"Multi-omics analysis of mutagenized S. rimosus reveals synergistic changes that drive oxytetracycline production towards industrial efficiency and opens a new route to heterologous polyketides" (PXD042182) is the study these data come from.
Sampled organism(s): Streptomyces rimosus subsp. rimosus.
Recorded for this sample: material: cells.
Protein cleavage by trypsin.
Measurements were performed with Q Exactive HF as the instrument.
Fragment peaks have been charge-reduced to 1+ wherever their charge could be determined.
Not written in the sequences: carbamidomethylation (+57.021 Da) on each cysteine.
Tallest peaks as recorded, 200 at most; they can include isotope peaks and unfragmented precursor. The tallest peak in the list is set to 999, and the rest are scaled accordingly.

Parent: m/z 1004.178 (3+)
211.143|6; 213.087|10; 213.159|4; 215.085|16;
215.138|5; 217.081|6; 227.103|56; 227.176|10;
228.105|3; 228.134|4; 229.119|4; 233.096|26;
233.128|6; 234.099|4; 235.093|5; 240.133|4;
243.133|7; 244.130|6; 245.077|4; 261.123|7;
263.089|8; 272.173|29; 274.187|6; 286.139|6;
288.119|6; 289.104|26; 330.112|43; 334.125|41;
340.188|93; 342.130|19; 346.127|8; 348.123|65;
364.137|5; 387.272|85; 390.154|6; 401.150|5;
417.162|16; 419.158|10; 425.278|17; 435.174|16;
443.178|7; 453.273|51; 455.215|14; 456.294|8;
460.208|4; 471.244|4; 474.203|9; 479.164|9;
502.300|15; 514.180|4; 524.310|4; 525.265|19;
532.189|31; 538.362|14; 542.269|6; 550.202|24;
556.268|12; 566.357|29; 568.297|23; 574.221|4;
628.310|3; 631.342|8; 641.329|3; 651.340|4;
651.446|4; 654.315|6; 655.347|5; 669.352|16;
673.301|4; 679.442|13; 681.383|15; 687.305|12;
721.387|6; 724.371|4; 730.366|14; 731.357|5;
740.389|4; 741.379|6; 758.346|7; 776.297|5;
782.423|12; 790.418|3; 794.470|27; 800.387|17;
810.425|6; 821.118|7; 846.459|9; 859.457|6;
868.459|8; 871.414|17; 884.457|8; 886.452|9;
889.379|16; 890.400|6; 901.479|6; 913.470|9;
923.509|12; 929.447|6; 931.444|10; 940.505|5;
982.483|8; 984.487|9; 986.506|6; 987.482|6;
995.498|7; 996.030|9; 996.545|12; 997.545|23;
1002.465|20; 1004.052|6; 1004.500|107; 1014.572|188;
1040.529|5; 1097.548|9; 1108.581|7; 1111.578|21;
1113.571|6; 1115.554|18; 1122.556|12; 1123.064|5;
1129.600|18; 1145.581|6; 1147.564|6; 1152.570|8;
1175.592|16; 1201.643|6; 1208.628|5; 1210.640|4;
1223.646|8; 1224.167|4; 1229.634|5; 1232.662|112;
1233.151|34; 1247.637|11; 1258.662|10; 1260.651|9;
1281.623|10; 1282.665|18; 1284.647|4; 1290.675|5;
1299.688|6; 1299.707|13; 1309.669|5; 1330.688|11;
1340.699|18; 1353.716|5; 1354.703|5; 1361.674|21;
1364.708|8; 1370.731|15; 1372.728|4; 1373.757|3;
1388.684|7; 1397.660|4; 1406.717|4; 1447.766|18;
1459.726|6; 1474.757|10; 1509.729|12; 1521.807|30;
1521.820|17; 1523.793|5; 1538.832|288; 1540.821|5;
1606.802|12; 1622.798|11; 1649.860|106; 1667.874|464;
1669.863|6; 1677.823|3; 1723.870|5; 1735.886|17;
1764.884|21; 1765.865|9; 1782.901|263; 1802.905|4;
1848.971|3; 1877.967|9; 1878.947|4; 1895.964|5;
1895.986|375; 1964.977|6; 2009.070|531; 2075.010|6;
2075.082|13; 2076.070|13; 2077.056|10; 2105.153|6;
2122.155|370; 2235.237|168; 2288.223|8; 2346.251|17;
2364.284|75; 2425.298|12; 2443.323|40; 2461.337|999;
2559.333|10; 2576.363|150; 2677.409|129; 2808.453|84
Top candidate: AMMTDPELLLLDEPAAGLDLGGREDLVR (very high)
Mods: none | Molecular formula: C129H216N34O44S2 | Theoretical neutral mass: 3009.5151 Da | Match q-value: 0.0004 | Precursor neutral mass: 3009.512 Da
Peak assignments: internal DP (213.087), internal LV (213.159), internal MT-H2O (215.085), internal EL-CO (215.138), internal TD (217.081), internal PE (227.103), internal LL (227.176), internal PE iso1 (228.105), internal LGG (228.134), internal LD (229.119), internal MT (233.096), internal MT iso1 (234.099), internal MM-CO (235.093), internal PAA (240.133), internal EL (243.133), internal DE (245.077), internal MM (263.089), y2 (274.187), internal GLD (286.139), internal MTD-H2O (330.112), b3 (334.125), internal PEL (340.188), internal DPE (342.130), internal MMT-H2O (346.127), internal MTD (348.123), internal MMT (364.137), y3 (387.272), b4-H2O (417.162), b4 (435.174), internal TDPE (443.178), internal PELL (453.273), internal DPEL (455.215), internal LLDE (471.244), internal MMTD (479.164), y4 (502.300), internal PAAGLD (525.265), b5-H2O (532.189), b5 (550.202), internal PELLL (566.357), y5 (631.342), internal PELLLL (679.442), y14²⁺ (721.387), b7 (776.297), y8-NH3 (884.457), b8 (889.379), y8 (901.479), y19-H2O²⁺ (996.030), y9-NH3 (997.545), b9 (1002.465), y9 (1014.572), b10-H2O (1097.548), y10-H2O (1111.578), b10 (1115.554), y10 (1129.600), y12 (1299.707), y25-NH3²⁺ (1330.688), y13-NH3 (1353.716), y13 (1370.731), y15-NH3 (1521.807), y15 (1538.832), b15-H2O (1622.798), y16-H2O (1649.860), y16 (1667.874), y17-H2O (1764.884), y17-NH3 (1765.865), y17 (1782.901), y18-H2O (1877.967), y18-NH3 (1878.947), y18 (1895.986), y19 (2009.070), y20 (2122.155), y21 (2235.237), y22-H2O (2346.251), y22 (2364.284), y23-H2O (2443.323), y23 (2461.337), y24-NH3 (2559.333), y24 (2576.363), y25 (2677.409), y26 (2808.453)